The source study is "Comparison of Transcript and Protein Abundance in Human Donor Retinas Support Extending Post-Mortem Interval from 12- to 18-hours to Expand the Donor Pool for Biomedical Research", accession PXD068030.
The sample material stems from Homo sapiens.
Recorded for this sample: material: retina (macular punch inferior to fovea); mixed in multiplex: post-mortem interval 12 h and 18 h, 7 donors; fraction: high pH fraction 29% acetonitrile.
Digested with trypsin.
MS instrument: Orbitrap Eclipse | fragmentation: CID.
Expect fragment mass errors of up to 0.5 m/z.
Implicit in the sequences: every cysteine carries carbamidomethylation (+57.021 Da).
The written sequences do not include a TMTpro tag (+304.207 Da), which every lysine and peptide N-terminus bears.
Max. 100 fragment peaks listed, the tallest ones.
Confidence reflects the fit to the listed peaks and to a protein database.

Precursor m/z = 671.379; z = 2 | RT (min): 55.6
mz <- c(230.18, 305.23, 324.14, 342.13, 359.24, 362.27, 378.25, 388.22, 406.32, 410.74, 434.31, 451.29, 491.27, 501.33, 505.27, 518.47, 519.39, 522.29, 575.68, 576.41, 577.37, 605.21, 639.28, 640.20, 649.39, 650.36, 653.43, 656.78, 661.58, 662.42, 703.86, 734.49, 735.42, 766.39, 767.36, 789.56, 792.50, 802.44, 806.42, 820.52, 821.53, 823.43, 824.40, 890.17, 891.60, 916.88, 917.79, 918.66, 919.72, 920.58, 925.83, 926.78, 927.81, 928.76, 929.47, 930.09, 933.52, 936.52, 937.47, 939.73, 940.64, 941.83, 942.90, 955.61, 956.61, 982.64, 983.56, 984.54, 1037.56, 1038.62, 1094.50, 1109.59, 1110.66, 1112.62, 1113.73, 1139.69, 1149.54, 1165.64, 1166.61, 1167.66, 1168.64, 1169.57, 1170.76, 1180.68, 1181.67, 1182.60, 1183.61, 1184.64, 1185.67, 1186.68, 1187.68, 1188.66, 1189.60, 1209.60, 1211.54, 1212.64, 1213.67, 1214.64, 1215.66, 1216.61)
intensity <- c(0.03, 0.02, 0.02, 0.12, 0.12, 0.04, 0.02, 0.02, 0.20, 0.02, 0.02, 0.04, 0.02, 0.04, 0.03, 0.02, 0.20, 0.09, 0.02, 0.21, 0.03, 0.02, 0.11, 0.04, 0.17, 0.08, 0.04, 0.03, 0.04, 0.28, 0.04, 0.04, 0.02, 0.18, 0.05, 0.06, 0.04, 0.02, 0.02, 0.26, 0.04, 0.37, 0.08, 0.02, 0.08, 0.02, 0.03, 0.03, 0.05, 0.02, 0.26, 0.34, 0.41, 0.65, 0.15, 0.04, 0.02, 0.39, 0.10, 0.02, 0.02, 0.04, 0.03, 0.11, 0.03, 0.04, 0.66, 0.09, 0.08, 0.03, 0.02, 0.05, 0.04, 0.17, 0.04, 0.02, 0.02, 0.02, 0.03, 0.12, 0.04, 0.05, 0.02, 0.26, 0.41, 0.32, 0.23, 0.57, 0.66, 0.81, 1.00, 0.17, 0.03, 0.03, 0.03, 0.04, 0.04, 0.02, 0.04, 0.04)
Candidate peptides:
* TLGPFYPSR - firm, 99%
Molecular formula: C57[13C]7H97N13[15N]2O16 | Cleavages seen: 6 of 8 | Source protein: Alpha-crystallin A chain (CRYAA, P02489) | Taxon: Homo sapiens | Neutral mass: 1340.743 Da
Labelled peaks: 359.24 (y3), 522.29 (y4), 766.39 (y6), 823.43 (y7), 936.52 (y8), 406.32 (b1), 519.39 (b2), 576.41 (b3), 820.52 (b5), 983.56 (b6), 1167.66 (b8), 342.13 (y3-NH3), 505.27 (y4-NH3), 806.42 (y7-NH3), 501.33 (b2-H2O), 802.44 (b5-H2O), 378.25 (a1), 792.50 (a5), 955.61 (a6), 1139.69 (a8), 662.42 (precursor-H2O++), 577.37 (b3 M+1), 767.36 (y6 M+1), 821.53 (b5 M+1), 824.40 (y7 M+1), 937.47 (y8 M+1), 984.54 (b6 M+1), 1168.64 (b8 M+1)